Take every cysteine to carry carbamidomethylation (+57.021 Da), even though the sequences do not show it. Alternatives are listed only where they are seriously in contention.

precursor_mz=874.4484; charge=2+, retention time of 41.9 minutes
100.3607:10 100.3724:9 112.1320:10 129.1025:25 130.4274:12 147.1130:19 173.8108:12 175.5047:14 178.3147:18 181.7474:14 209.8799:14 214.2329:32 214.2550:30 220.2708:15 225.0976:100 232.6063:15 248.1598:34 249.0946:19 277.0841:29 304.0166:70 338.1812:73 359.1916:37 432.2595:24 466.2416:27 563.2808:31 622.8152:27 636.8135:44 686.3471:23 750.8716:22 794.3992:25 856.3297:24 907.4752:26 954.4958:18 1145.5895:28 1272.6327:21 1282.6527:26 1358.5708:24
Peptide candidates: {"SHLQHTHIGNFVETK": "confident"}
PTMs: none
Monoisotopic mass: 1746.8802 Da
Bond coverage: 11 of 14
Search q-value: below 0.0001
Protein match: Bifunctional protein GlmU (glmU, A0ABN0BD29)
Annotated peaks: b2 = 225.0976; b3 = 338.1812; b11^2 = 636.8135; y3-H2O = 359.1916; y2 = 248.1598; b10^2 = 563.2808; y10 = 1145.5895; b4 = 466.2416; y11 = 1282.6527; y8 = 907.4752; y1-H2O = 129.1025; y7 = 794.3992; b12^2 = 686.3471; b13^2 = 750.8716; b11 = 1272.6327; y1 = 147.1130; b8 = 954.4958

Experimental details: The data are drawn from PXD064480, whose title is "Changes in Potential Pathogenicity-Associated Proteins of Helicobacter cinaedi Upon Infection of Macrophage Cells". Sample source (organism): Helicobacter cinaedi CCUG 18818 = ATCC BAA-847. Bacterial cells lysed in SDS/urea, reduced with DTT, alkylated with iodoacetamide, trypsin digested, StageTip desalted; nanoLC on 50 cm C18 column, Q Exactive HF-X DDA top-15 HCD; Mascot and X! Tandem search. Sample details: strain: ATCC BAA-847. The digesting enzyme was trypsin.